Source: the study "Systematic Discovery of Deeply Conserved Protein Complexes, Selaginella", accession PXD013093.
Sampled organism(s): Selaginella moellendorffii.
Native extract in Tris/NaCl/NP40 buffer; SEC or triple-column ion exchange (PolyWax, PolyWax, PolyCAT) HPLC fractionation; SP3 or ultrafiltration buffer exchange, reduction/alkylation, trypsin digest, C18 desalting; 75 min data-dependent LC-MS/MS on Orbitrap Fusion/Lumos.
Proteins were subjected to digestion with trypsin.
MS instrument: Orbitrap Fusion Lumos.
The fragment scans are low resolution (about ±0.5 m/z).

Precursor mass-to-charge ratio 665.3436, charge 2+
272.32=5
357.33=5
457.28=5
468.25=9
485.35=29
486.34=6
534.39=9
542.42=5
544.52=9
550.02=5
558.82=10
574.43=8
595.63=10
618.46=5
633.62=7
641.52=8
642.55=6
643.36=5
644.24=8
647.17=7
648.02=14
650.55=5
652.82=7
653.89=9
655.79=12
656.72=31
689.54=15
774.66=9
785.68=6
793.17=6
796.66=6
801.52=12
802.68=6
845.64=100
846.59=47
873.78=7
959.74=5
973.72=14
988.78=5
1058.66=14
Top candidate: LGDAQPDVYVPR [0.99]
Mods: none
Elemental formula: C59H92N16O19
Monoisotopic mass: 1328.6725 Da
Bonds covered: 6 of 11
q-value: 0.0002
Source protein: Cupin type-1 domain-containing protein (SELMODRAFT_270393, D8QX46)
Position in protein: 262-273
Order not fixed by the main ion series: L1-A4, P6-D7, P11-R12
Annotated peaks:
y2 272.32
b4 357.33
b5-NH3 468.25
b5 485.35
b5 M+1 486.34
y4 534.39
y5 633.62
prec-H2O(2+) 656.72
b8 796.66
y7 845.64
y7 M+1 846.59
b9 959.74
y8 973.72
b10 1058.66